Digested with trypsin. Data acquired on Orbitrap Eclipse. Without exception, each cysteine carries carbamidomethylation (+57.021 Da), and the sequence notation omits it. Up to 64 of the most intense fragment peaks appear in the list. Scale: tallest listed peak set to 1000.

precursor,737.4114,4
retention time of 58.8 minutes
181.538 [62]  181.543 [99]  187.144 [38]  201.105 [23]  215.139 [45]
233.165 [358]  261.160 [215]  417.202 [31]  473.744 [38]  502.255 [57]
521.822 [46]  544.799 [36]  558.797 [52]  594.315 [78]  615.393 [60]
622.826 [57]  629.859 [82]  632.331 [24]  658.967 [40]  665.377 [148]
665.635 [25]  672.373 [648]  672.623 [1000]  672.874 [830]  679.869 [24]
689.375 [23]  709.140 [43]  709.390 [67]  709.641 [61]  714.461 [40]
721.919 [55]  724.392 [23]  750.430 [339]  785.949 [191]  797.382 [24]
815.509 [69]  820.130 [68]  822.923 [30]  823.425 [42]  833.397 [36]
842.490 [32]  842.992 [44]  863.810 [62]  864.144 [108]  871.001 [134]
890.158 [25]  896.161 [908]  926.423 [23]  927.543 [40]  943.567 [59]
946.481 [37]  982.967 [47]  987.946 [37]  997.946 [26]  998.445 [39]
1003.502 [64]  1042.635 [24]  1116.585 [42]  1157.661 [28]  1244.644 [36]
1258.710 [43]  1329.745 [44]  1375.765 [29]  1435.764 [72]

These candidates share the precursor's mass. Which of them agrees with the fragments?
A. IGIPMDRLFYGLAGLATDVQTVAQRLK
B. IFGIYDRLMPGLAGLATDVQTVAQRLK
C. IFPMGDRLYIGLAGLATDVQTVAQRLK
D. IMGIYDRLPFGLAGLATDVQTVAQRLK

Candidate C, IFPMGDRLYIGLAGLATDVQTVAQRLK. Matched b and y ion counts: 18 for A, 20 for B, 23 for C and 18 for D.

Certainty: 0.99
Interpreted peaks: 233.165 (a2+), 261.160 (b2+), 521.822 (y9++), 615.393 (y5+), 629.859 (y11++), 632.331 (b11++), 665.377 (y12++), 672.373 (y25++++), 672.623 (y25++++ 13C), 672.874 (y25++++ 13C2), 679.869 (b12-H2O++), 709.140 (y26++++), 709.390 (y26++++ 13C), 709.641 (y26++++ 13C2), 714.461 (y6+), 721.919 (y13++), 724.392 (b13++), 750.430 (y14++), 785.949 (y15++), 815.509 (y7+), 820.130 (y23+++), 842.490 (y16++), 842.992 (y16++ 13C), 863.810 (y24+++), 864.144 (y24+++ 13C), 871.001 (y17++), 896.161 (y25+++), 927.543 (y18++), 943.567 (y8+), 1042.635 (y9+), 1157.661 (y10+), 1258.710 (y11+), 1329.745 (y12+)